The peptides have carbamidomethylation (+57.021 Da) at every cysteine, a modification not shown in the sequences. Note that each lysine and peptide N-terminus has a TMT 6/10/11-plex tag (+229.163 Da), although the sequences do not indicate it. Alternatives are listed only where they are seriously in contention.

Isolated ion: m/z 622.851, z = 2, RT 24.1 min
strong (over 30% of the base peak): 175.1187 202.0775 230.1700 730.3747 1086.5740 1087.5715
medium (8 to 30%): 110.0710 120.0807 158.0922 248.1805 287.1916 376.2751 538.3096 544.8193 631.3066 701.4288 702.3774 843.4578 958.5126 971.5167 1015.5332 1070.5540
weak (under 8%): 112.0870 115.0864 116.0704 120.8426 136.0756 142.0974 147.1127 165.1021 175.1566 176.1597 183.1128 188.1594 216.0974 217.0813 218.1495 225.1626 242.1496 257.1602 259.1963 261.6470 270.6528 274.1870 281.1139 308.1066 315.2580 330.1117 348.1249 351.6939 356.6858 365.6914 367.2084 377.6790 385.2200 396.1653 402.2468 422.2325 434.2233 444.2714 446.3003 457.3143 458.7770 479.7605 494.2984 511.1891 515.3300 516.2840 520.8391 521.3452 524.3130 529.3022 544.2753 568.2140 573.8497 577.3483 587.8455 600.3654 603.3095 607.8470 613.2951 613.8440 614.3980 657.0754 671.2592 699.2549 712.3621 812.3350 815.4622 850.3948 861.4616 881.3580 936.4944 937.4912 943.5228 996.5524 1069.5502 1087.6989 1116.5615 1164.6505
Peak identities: R-NH3 immonium 112.09, y1-NH3 158.09, y1 175.12, whole tag 230.17, y2-NH3 257.16, a1 259.20, y2 274.19, b1 287.19, y3-NH3 385.22, y3 402.25, y7-H2O++ 422.23, y8++ 479.76, y4 515.33, a3 516.28, b3 544.28, a4 603.31, b4-H2O 613.30, p-H2O++ 613.84, y5 614.40, b4 631.31, y6 701.43, a5 702.38, b5-H2O 712.36, b5 730.37, a6 815.46, b6 843.46, y7 861.46, a7 943.52, y8 958.51, b7 971.52
Leading candidate: GPCSVLQVR 0.99
Modified residues: only the fixed ones | Precursor neutral mass: 1243.687 Da | Stretches of unproven order: none

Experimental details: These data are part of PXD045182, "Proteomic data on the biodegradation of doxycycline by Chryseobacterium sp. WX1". Material from Chryseobacterium sp. P567 was analysed. The sample: strain: WX1; material: cells; time: 24 h; medium: doxycycline degradation medium. The protein sample was treated with trypsin for digestion. Fragment spectra were generated by HCD and measured on Orbitrap Exploris 480.